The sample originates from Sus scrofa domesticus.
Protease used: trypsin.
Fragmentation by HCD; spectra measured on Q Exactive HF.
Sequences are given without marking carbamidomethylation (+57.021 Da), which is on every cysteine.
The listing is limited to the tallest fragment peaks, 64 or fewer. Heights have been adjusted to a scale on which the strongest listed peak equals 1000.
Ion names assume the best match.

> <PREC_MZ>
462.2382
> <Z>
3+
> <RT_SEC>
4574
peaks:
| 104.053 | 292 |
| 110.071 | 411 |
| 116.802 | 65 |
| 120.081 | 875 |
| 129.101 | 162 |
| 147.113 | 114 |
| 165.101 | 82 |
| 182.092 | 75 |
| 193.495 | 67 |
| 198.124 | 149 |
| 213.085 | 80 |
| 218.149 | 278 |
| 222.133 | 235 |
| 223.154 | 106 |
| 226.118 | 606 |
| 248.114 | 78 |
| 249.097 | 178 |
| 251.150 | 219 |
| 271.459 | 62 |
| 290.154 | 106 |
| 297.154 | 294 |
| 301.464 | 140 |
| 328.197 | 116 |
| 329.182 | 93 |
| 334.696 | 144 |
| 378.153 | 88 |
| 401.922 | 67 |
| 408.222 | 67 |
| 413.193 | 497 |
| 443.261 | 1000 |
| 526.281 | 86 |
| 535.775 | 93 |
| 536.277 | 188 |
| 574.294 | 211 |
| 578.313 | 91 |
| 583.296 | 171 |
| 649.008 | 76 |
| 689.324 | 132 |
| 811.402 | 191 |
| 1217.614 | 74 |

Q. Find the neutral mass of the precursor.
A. 1383.693 Da, obtained as 3 × (m/z − 1.00728).

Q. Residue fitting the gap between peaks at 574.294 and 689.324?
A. Delta = 115.030; match: aspartate (D) (residue mass 115.027).

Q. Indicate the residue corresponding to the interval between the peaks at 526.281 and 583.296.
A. The difference is 57.015, which corresponds to glycine (G), residue mass 57.021.

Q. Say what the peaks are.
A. 147.113: y1; 218.149: y2; 443.261: y4; 222.133: y4++; 574.294: y5; 689.324: y6; 413.193: b3; 526.281: b4; 583.296: b5; 811.402: b7; 129.101: y1-H2O; 328.197: y3-H2O; 329.182: y3-NH3; 198.124: PQ-CO internal; 223.154: HL-CO internal; 226.118: PQ internal; 251.150: HL internal; 297.154: PQA internal; 104.053: immonium M; 110.071: immonium H; 120.081: immonium F

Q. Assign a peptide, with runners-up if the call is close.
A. FQHLGLDMPQAK
ID confidence: 0.99

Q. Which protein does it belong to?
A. Serum deprivation-response protein (A0A8D0IRC1), residues 11 to 22; number of other genes with the same peptide: 2.

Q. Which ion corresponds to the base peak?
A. The m/z 443.261 peak is y4, meaning the last 4 residues (PQAK), charge 1+.

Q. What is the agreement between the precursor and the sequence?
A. Calculation gives m/z 462.2396, hence an error of -3.0 ppm.